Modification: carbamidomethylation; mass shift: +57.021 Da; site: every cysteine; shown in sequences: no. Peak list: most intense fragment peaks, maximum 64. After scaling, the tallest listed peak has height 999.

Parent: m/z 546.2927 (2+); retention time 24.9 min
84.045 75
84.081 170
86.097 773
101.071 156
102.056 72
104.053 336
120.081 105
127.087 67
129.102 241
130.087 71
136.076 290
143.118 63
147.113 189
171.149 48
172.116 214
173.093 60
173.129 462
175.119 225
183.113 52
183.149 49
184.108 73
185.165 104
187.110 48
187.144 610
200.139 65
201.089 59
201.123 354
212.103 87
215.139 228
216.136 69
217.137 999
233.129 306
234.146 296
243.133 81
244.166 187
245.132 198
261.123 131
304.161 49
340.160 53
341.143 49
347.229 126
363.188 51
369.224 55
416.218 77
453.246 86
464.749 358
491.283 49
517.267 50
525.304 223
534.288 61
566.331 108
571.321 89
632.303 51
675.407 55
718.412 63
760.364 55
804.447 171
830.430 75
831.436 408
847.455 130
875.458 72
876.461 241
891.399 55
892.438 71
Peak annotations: {"imm(E-18)": 84.045, "imm(K-17)": 84.081, "imm(L/I)": 86.097, "imm(E)": 102.056, "imm(M)": 104.053, "y1-18": 129.102, "y1-17": 130.087, "y1": 147.113, "y2-18": 216.136, "a2": 217.137, "y2": 234.146, "b2": 245.132, "y3": 363.188, "y4-17": 517.267, "y4": 534.288, "y6": 718.412, "y7-17": 830.430, "y7": 847.455}
Match: MIEAIK[Carbamyl]ESK, favoured
Neutral mass: 1090.571 Da

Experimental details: Sample source (organism): Homo sapiens. RNA pull-down with streptavidin magnetic beads; eluted proteins were run on SDS-PAGE and Coomassie stained, then in-gel digested with trypsin and desalted on C18; analysed by nanoLC-MS/MS (60 min gradient, C18) on a Q Exactive HF-X with DDA in positive mode. Conditions of this sample: treatment: bait: biotinylated LINC00955 RNA probe. Digestion: trypsin. How were the ions fragmented? By HCD.